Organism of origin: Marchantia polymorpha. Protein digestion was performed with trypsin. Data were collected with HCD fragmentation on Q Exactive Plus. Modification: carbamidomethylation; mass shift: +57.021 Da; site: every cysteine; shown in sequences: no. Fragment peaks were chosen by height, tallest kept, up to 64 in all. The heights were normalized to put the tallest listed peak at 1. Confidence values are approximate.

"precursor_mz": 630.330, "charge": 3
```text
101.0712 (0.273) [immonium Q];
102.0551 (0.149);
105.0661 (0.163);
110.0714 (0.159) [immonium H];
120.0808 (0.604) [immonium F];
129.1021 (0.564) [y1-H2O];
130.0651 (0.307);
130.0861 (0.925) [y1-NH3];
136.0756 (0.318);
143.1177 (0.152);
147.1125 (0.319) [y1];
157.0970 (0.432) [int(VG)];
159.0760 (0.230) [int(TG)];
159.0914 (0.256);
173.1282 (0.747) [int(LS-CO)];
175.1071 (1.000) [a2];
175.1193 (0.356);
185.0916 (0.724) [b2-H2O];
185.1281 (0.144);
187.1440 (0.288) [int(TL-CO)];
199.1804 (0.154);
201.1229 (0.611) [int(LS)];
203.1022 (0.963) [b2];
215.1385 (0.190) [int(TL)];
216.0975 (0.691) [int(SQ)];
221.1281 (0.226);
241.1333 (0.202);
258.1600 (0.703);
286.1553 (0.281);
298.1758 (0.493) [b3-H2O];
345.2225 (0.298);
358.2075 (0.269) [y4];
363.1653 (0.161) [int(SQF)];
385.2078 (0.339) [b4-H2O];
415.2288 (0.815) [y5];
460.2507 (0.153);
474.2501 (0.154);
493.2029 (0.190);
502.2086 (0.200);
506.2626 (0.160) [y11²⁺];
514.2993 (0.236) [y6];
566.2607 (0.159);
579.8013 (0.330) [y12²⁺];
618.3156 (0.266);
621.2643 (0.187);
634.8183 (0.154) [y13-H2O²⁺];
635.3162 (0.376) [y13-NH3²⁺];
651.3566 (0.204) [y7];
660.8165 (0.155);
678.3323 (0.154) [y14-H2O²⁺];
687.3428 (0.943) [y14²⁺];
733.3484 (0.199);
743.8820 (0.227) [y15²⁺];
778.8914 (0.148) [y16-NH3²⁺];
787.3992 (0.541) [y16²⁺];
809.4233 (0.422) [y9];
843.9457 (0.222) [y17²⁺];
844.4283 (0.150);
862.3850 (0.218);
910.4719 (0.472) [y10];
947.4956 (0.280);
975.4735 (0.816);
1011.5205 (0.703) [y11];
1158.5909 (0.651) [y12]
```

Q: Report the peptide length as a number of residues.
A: Residues: 19.

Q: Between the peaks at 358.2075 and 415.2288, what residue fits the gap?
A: Gap of 57.0213 observed, consistent with residue mass 57.0215 for glycine (G).

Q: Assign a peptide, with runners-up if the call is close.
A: TTLSISQFTTGTHVGPGGK - 99%

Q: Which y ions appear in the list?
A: y1, y4, y5, y6, y7, y9, y10, y11, y12, y14, y15, y16 and y17.

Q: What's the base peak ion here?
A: What appears at m/z 175.1071 is a2, namely the first 2 residues (TT), charge 1+, minus CO.

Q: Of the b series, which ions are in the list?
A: b2.